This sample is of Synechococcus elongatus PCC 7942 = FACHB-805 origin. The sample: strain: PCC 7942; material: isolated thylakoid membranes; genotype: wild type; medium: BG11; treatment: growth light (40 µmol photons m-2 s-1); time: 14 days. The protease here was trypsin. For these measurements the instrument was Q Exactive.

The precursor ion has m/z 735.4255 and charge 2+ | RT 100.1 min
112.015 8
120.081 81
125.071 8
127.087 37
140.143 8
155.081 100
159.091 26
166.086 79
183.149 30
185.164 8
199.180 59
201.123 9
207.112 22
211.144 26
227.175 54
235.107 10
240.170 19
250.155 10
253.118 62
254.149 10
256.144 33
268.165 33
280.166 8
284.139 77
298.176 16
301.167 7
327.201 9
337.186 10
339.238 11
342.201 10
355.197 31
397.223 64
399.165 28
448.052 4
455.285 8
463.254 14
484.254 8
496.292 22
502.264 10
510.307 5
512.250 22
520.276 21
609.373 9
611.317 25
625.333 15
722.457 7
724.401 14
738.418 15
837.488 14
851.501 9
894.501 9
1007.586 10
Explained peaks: 166.086 [y1 +F]; 253.118 [y2 +S]; 463.254 [y4 +PL]; 520.276 [y5 +G]; 227.175 [b2 +LL]; 455.285 [b4 +ID]; 738.418 [b6 +PW]; 851.501 [b7 +L]; 1007.586 [b9 +VG]; 235.107 [y2-H2O]; 502.264 [y5-H2O]; 199.180 [a2]; 254.149 [int VGP]; 268.165 [int GPL]; 280.166 [int PLS-H2O]; 298.176 [int PLS]; 342.201 [int LID]; 355.197 [int GPLS]; 397.223 [int PWL]; 399.165 [int DPW]; 496.292 [int PWLV]; 512.250 [int IDPW]; 120.081 [imm(F)]; 159.091 [imm(W)]
Leading candidate: LLIDPWLVGPLSF
Conf.: secure
PTMs: none | Chemical formula: C74H112N14O17 | Calculated mass: 1468.8330 Da | Backbone bonds with an ion: 8 of 12 | From protein: Metallo-beta-lactamase domain-containing protein (Synpcc7942_0805, Q31Q32) | Protein positions: 20-32 | Taxon: Synechococcus elongatus | Specificity: one end was not made by the enzyme | Residues whose order the peaks leave open: I3-D4, P5-W6, P10-L11